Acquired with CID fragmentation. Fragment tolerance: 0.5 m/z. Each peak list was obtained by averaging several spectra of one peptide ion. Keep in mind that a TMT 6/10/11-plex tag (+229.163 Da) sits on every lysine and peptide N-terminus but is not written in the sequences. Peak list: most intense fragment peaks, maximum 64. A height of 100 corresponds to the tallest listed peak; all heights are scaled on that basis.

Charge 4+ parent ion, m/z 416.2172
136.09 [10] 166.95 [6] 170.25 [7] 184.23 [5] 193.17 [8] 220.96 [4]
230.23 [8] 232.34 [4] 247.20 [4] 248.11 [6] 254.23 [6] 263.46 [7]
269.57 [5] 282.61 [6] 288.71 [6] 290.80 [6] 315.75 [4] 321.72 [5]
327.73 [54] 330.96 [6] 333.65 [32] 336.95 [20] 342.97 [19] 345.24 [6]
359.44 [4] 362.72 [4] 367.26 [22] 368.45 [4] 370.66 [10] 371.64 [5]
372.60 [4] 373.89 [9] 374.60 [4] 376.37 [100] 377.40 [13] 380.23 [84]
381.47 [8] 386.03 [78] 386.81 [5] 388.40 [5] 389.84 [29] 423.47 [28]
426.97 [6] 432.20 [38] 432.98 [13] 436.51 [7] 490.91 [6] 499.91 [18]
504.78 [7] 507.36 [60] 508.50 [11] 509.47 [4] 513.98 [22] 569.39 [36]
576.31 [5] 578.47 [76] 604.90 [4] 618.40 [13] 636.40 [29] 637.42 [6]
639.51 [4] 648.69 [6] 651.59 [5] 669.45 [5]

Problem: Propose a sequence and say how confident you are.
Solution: HSGTGHGYEMK
Estimated probability: 99%
Close rivals: none in contention

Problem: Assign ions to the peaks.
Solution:
  136.09 immonium Y
  342.97 b8³⁺
  367.26 b1
  368.45 b1 M+1
  376.37 y1
  377.40 y1 M+1
  386.03 b9³⁺
  423.47 b7-H2O²⁺
  432.20 b7²⁺
  507.36 y2
  508.50 y2 M+1
  513.98 b8²⁺
  569.39 b9-H2O²⁺
  578.47 b9²⁺
  604.90 y9²⁺
  618.40 y3-H2O
  636.40 y3
  637.42 y3 M+1
  669.45 b5

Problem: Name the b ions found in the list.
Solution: b1, b5, b7, b8 and b9.

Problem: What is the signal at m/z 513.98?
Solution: The identity of the m/z 513.98 peak is b8²⁺: the first 8 residues (HSGTGHGY), charge 2+.

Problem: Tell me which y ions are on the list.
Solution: y1, y2, y3 and y9.